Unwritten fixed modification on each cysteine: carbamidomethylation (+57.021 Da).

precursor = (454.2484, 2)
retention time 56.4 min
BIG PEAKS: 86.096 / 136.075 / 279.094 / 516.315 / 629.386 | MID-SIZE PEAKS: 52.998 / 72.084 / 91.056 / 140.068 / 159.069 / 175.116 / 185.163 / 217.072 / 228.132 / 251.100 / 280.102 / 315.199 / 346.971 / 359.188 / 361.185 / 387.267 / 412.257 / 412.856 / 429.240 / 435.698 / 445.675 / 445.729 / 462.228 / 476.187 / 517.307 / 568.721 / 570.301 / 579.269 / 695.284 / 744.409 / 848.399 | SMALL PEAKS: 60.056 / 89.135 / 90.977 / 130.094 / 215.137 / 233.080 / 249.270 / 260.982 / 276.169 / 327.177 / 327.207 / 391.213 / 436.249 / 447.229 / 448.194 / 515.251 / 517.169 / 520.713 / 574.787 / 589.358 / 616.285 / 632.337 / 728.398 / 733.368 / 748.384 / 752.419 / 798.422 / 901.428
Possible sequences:
1. YDLELVR, probable, 90%
Mods: none
Precursor error: +1.3 ppm
Matched intensity: 40%
Bonds covered: 4 of 6
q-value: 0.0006
Source protein: Glycosyl transferase (HFX_1347, I3R498)
Protein's organism: Haloferax mediterranei
Observed mass: 906.482 Da
Fragment ions: 175.12 y1; 387.27 y3; 629.39 y5; 315.20 y5++; 744.41 y6; 279.09 b2; 733.37 b6; 616.29 b5-H2O; 251.10 a2; 445.73 precursor-NH3++; 86.10 L/I immonium; 136.08 Y immonium

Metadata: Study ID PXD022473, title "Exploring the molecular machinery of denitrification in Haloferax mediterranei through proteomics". Taxon: Haloferax mediterranei ATCC 33500. Conditions of this sample: strain: R-4 (ATCC 33500); material: membrane fraction (detergent micelles); genotype: wild type; treatment: anaerobic with 50 mM nitrate (denitrifying); time: 6 days anaerobic incubation; medium: 20% salt water with 0.5% yeast extract; extract: Triton X-100 solubilised membrane proteins; method: reversed-phase peptide LC, positive ESI QTOF, Auto MS/MS. enzyme=trypsin. Fragmentation was carried out by CID.